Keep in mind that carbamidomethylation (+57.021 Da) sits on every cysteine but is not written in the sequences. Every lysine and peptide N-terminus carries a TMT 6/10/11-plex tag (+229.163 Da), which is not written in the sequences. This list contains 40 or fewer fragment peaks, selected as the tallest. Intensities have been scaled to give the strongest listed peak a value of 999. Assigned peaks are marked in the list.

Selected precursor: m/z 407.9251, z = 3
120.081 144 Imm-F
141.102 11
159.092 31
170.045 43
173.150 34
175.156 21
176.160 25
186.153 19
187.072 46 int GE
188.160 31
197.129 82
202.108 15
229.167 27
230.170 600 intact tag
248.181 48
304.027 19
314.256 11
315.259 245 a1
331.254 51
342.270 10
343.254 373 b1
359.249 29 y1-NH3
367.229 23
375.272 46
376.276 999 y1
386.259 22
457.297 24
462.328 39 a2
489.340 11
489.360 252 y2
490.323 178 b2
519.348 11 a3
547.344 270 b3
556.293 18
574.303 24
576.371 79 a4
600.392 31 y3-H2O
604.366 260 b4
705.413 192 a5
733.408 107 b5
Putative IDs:
- IFGGEIK | 99%
Chemical formula: C52[13C]8H98N10[15N]2O14 | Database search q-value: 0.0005 | Protein match: Protein disulfide-isomerase (P4hb, P09103) | Neutral mass: 1220.753 Da

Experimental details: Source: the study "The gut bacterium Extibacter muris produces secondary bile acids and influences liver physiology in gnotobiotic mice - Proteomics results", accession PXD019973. The sample comes from Mus musculus. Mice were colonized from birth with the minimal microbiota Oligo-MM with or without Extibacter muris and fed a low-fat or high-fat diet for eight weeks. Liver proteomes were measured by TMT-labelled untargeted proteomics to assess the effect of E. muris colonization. Sample details: material: liver. The proteins had been digested by trypsin. Instrument = Q Exactive HF.